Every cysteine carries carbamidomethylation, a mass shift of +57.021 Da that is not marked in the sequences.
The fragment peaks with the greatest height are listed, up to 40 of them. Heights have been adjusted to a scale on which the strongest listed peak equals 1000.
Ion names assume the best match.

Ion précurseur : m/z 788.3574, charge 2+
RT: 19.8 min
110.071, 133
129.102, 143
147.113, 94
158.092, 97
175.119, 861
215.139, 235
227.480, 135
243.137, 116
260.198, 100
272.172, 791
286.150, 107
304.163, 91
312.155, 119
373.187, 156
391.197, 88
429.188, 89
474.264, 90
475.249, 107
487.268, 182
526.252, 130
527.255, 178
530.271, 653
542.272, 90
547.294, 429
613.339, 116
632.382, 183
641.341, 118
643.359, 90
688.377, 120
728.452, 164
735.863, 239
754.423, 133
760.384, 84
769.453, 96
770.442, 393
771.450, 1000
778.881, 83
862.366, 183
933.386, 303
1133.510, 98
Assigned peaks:
ion	m/z
y1 +R	175.12
y2 +P	272.17
y8	862.37
y9 +A	933.39
y11 +TV	1133.51
b2 +EL	243.14
y1-NH3	158.09
y5-H2O	527.26
b5-H2O	526.25
a2	215.14
ID: ELAETVASDDGTDPR, 0.90
Bonds covered: 6 of 14 | Protein match: Clustered mitochondria protein homolog (CLUH, E1BIA7) | Protein positions: 717-731 | Organism: Bos taurus | Residues the ladder does not order: E1-L2, A3-E4, T5-V6, S8-D13

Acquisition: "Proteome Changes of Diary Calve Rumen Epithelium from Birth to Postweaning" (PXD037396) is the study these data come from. The sample analysed here came from Bos taurus. Proteins were digested with trypsin. These are HCD spectra acquired on Q Exactive HF.